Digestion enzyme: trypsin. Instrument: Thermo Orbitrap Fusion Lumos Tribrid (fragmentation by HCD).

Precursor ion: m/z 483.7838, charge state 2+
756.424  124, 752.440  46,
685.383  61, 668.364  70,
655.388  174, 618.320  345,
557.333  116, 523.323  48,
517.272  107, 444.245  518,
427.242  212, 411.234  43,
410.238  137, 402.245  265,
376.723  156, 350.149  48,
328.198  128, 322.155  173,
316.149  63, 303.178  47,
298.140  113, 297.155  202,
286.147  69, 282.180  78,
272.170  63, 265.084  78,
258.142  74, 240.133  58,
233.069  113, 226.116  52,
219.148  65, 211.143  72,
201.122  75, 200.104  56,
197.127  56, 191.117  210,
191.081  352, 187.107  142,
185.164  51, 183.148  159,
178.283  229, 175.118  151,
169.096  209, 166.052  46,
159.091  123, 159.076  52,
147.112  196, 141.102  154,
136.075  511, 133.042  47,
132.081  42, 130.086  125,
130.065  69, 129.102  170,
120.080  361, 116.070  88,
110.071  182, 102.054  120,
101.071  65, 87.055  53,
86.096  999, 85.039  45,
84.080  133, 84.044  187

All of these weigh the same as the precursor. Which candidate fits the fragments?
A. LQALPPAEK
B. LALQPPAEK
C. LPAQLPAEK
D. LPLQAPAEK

C fits best.

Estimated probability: 99%
Fragment annotation: y1 +K at 147.112, y4 +PAE at 444.245, y5 +L at 557.333, y6 +Q at 685.383, y7 +A at 756.424, y8++ +P at 427.242, b2 +LP at 211.143, b3 +A at 282.180, b4 +Q at 410.238, b5 +L at 523.323, y1-H2O at 129.102, y1-NH3 at 130.086, y2-H2O at 258.142, y6-NH3 at 668.364, a2 at 183.148, PAQ internal at 297.155, PAE internal at 298.140, imm(E-H2O) at 84.044, imm(K-NH3) at 84.080, imm(L/I) at 86.096, imm(Q) at 101.071, imm(E) at 102.054